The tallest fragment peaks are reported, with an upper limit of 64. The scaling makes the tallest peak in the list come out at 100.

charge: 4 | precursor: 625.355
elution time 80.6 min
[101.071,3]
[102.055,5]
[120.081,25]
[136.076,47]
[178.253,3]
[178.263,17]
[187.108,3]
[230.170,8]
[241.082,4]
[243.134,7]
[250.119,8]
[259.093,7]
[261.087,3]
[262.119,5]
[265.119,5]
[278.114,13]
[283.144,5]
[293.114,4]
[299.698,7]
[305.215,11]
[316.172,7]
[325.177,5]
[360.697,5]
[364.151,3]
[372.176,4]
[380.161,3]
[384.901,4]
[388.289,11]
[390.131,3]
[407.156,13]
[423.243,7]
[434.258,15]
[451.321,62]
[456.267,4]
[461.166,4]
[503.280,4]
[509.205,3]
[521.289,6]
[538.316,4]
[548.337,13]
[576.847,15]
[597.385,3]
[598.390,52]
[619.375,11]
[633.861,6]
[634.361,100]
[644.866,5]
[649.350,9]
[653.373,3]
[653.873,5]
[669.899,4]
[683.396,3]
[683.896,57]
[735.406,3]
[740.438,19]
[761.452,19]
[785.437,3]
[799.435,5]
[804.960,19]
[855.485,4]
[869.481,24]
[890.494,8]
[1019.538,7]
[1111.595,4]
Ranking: {"[TMTpro]-ESQAK[TMTpro]DVIEEYFK[TMTpro]": "confident"}
Molecular formula: C95[13C]21H183N19[15N]6O34; Intensity explained: 75%; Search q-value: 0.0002; Taxon: Mus musculus; Neutral mass: 2497.391 Da
Fragment annotation:
451.32,y1 +K[TMTpro]
598.39,y2 +F
299.70,y2++
761.45,y3 +Y
890.49,y4 +E
1019.54,y5 +E
434.26,b1 +[TMTpro]-E
521.29,b2 +S
649.35,b3 +Q
576.85,b5++ +AK[TMTpro]
634.36,b6++ +D
683.90,b7++ +V
740.44,b8++ +I
804.96,b9++ +E
869.48,b10++ +E
503.28,b2-H2O
241.08,internal EE-H2O
243.13,internal IE
259.09,internal EE
265.12,internal EY-CO
293.11,internal EY
372.18,internal IEE
548.34,internal K[TMTpro]D
619.38,internal AK[TMTpro]D
101.07,Q immonium
102.06,E immonium
120.08,F immonium
136.08,Y immonium
305.22,tag ion

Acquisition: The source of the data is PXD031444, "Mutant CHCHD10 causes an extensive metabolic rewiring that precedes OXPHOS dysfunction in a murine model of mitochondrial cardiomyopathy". Source organism: Mus musculus. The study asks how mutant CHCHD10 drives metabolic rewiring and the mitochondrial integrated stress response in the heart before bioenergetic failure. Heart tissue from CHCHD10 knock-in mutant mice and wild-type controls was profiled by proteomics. Enzyme used for proteolysis: trypsin. Fragmentation was carried out by HCD, with Orbitrap Fusion Lumos as the instrument.